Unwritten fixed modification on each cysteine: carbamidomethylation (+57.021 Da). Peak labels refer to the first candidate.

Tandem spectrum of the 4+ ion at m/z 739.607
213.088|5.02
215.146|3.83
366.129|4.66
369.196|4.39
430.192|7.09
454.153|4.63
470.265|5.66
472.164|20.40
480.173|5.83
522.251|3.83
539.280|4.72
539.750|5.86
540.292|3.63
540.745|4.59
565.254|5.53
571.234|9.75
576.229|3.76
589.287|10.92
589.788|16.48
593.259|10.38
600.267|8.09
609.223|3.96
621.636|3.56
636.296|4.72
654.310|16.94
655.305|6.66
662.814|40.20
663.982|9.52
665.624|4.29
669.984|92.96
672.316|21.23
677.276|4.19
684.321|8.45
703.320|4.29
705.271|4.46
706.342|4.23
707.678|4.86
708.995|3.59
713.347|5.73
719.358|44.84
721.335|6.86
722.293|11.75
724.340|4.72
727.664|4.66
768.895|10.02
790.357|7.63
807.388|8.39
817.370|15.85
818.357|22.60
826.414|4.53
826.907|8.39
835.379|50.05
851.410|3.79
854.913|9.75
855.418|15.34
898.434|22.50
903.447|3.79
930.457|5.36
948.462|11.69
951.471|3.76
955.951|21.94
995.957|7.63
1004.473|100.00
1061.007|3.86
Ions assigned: 213.088 = PD internal; 366.129 = SDY internal; 369.196 = y_3; 430.192 = INSD internal; 470.265 = b_4; 472.164 = PDSGD internal; 480.173 = NSDY internal; 539.280 = b_5-H2O; 539.750 = y_9++; 571.234 = PDSGDV internal; 589.287 = y_10++; 600.267 = y_5; 654.310 = b_6-H2O; 662.814 = y_11++; 669.984 = y_18+++; 672.316 = b_6; 707.678 = y_19+++; 713.347 = y_6; 719.358 = y_12++; 768.895 = y_13++; 807.388 = a_7; 817.370 = b_7-H2O; 818.357 = b_7-NH3; 826.414 = y_14++; 835.379 = b_7; 854.913 = y_15++; 855.418 = y_15++ M+1; 898.434 = y_16++; 930.457 = b_8-H2O; 948.462 = b_8; 955.951 = y_17++; 995.957 = y_18-NH3++; 1004.473 = y_18++; 1061.007 = y_19++
Match: ELINSDYIPDSGDVIFVNNHLCAHGR (0.99)
Calculated monoisotopic mass: 2954.3981 Da; Matched intensity: 78%; Residues the ladder does not order: E1-N4, S5-D6, N18-H20, C22-A23, H24-R26

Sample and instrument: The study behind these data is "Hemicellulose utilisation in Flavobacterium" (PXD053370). Biological source: Flavobacterium sp. F52. Sample details: strain: DSM2064 (UW101); material: whole cells; medium: minimal A medium with xyloglucan. The peptides result from digestion with trypsin. The peptides were measured on Orbitrap Fusion.